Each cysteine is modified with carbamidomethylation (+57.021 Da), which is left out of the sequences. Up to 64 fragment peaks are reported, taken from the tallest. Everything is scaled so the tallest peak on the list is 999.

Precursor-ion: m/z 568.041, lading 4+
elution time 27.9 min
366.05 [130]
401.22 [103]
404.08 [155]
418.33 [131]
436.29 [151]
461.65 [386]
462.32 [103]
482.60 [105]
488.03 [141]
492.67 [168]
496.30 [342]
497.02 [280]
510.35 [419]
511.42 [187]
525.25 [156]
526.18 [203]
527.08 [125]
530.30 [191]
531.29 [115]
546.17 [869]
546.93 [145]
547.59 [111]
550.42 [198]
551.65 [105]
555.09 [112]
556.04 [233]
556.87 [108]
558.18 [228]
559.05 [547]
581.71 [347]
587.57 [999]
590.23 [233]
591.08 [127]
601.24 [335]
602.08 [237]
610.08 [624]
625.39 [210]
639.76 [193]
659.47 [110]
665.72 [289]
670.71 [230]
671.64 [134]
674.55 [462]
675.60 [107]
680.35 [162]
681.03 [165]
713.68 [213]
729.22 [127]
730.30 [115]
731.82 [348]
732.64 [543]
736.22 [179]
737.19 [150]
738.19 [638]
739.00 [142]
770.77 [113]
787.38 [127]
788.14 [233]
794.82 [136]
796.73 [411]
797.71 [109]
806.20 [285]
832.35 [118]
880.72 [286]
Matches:
1. MKHLPAQ[Deamidated]DEQVFNAIKNER (0.90)
Theoretical neutral mass: 2268.1321 Da
From protein: Serine hydroxymethyltransferase (glyA, P39148)
Location: 1-19
Peaks accounted for:
mz,ion
418.33,y3
461.65,b8++
496.30,y8++
510.35,b4
511.42,b4 isotope
546.17,y4 or y9++
587.57,y15+++
590.23,b10++ or b5-NH3
610.08,y10++
639.76,b11++
659.47,y5
674.55,y11++
713.68,b12++ or y18+++
731.82,y12++
796.73,y13++
806.20,b14++
880.72,y15++

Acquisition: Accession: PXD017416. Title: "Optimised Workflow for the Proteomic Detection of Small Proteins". Organism(s): Bacillus subtilis subsp. subtilis str. 168. Sample details: strain: 168 trp+; material: cells (intracellular proteins); extract: Arg-C digest; method: LTQ Orbitrap Elite, CID. Precursors were fragmented using CID. Fragment tolerance: 0.5 m/z.